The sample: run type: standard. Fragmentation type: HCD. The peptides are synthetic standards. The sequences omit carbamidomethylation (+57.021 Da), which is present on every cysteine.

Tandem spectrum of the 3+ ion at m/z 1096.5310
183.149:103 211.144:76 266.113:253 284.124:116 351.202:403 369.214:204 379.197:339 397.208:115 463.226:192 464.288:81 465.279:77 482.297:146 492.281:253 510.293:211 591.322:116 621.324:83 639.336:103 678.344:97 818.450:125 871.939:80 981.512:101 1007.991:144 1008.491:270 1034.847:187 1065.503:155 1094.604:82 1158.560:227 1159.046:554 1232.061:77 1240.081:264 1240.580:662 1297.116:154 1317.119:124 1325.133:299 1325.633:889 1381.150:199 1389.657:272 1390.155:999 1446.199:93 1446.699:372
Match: EGPLLEGLYWDSWYNNQQLYNLKNSSR 90%
PTMs: none
Cleavages seen: 12 of 26
Observed mass: 3286.571 Da
Order not shown by the fragments: E1-P3, G7-L8, Y9-W10, S12-Q18, N21-L22, N24-R27
Ion assignments: 183.149 (internal PL-CO), 211.144 (internal PL), 266.113 (b3-H2O), 284.124 (b3), 369.214 (a4), 379.197 (b4-H2O), 397.208 (b4), 463.226 (y4), 482.297 (a5), 492.281 (b5-H2O), 510.293 (b5), 591.322 (y5), 621.324 (b6-H2O), 639.336 (b6), 678.344 (b7-H2O), 818.450 (y7), 981.512 (y8), 1007.991 (y16++), 1008.491 (y16++ iso1), 1065.503 (y17++), 1094.604 (y9), 1240.081 (y19++), 1240.580 (y19++ iso1), 1325.133 (y21++), 1325.633 (y21++ iso1), 1381.150 (y22-NH3++), 1389.657 (y22++), 1446.199 (y23++)